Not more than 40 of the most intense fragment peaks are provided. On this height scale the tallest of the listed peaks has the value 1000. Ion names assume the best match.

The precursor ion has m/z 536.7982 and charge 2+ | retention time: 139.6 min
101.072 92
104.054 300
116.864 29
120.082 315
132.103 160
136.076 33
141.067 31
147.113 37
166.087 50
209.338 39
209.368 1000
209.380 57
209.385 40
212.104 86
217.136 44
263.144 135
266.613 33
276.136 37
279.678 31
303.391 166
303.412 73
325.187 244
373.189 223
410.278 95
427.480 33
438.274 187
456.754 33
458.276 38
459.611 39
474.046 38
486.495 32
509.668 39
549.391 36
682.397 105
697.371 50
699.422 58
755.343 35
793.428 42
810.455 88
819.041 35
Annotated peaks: 132.103 y1, 263.144 y2, 325.187 b3, 438.274 b4, 682.397 b6, 810.455 b7, 793.428 b7-17, 410.278 a4, 373.189 internal PFQ, 697.371 internal PNIPFQ, 101.072 Q immonium, 104.054 M immonium, 120.082 F immonium
Putative IDs:
1) IPNIPFQML, 0.99
Formula: C51H81N11O12S
Precursor mass error: +2.9 ppm
Matched intensity: 48%
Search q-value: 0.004
Cleavage: one end was not made by the enzyme
Stretches of unproven order: I1-N3, P5-F6

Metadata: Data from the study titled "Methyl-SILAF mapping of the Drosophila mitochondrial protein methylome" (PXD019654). The biological material was derived from Drosophila melanogaster. Digested with trypsin. Dissociation method: HCD.